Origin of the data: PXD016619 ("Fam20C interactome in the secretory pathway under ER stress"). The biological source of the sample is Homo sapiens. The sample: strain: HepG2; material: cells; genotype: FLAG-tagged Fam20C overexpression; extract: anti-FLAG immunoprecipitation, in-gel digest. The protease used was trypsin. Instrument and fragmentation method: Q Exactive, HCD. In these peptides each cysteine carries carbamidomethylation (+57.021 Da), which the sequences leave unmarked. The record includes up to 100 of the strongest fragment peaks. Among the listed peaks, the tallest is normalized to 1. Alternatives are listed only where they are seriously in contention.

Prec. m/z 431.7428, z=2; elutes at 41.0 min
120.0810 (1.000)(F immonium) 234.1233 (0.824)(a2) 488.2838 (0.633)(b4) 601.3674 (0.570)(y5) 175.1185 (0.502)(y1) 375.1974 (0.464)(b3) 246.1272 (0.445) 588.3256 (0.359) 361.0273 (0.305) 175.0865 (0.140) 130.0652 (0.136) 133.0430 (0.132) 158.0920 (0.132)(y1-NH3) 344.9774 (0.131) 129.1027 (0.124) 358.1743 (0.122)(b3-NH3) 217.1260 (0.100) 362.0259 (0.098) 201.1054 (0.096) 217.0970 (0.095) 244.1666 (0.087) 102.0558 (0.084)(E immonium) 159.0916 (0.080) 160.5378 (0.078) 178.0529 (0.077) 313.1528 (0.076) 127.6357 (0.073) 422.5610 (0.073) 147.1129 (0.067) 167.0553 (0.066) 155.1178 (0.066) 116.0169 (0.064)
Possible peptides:
1. NFLLAER [95%]
Modifications: none | Formula: C39H63N11O11 | Calculated monoisotopic mass: 861.4709 Da | Share of listed intensity explained: 59% | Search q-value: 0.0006 | Protein: Regulatory-associated protein of mTOR (RPTOR, Q8N122) | Observed mass: 861.471 Da | Residues the ladder does not order: N1-F2, A5-E6